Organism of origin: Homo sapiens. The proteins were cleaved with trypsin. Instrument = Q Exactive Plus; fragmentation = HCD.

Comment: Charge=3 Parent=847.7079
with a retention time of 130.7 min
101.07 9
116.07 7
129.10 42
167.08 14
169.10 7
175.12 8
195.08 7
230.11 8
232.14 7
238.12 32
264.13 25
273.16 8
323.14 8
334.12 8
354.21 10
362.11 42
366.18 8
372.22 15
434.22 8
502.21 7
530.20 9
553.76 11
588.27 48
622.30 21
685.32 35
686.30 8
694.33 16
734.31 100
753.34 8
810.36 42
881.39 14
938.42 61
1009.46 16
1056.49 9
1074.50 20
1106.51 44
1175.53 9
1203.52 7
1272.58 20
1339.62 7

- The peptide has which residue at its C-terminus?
  Arginine (R).

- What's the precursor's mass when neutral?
  From (m/z − 1.00728) × 3 we get 2540.102 Da.

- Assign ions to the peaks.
  - 175.12: y1
- 232.14: y2
- 434.22: y4
- 622.30: y6
- 753.34: y7
- 810.36: y8
- 881.39: y9
- 938.42: y10
- 1009.46: y11
- 1106.51: y12
- 553.76: y12²⁺
- 734.31: y15²⁺
- 273.16: b3
- 372.22: b4
- 1074.50: b10
- 1175.53: y13-H3PO4
- 588.27: y13-H3PO4²⁺
- 1272.58: y14-H3PO4
- 685.32: y15-H3PO4²⁺
- 354.21: b4-H2O
- 1056.49: b10-H2O
- 169.10: int. PA
- 230.11: int. QT
- 362.11: int. PPS[+79.9663]
- 530.20: int. PPS[+79.9663]PA
- 101.07: immonium Q

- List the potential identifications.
  GSKVSEEQTQPPS[+79.9663]PAGAGMSTAMGR (confident)

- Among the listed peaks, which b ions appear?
  b3, b4 and b10.

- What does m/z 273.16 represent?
  m/z 273.16 represents b3, namely the first 3 residues (GSK), charge 1+.